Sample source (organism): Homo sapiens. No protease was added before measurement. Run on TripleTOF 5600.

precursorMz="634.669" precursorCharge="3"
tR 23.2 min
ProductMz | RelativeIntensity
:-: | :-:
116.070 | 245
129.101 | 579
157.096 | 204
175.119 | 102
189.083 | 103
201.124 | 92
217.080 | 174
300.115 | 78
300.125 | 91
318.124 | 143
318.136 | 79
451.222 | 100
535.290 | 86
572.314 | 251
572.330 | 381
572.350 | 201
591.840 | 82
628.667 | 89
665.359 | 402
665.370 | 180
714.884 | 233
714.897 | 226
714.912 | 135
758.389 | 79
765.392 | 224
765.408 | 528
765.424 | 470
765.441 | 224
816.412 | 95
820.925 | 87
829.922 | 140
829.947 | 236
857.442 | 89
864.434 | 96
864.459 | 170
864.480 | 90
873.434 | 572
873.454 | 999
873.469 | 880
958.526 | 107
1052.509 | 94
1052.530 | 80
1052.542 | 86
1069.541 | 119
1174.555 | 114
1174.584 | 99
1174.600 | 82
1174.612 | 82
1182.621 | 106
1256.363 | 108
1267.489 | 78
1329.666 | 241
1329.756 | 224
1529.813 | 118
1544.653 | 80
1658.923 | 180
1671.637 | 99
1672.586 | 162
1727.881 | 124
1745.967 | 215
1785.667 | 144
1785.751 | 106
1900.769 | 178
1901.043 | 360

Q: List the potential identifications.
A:
- GVSETVFLPREDHLFR (almost certain)

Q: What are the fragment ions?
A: 129.10 [a2]; 157.10 [b2]; 175.12 [y1]; 535.29 [y8^2]; 572.33 [y4]; 628.67 [precursor-H2O^3]; 665.36 [y10^2]; 714.90 [y11^2]; 765.41 [y12^2]; 816.41 [y6]; 820.93 [y13-H2O^2]; 829.95 [y13^2]; 864.43 [b15^2]; 864.46 [y14-H2O^2]; 873.45 [y14^2]; 1052.53 [y8-NH3]; 1069.54 [y8]; 1182.62 [y9]; 1529.81 [y12]; 1727.88 [b15]

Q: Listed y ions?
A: y1, y4, y6, y8, y9, y10, y11, y12, y13 and y14.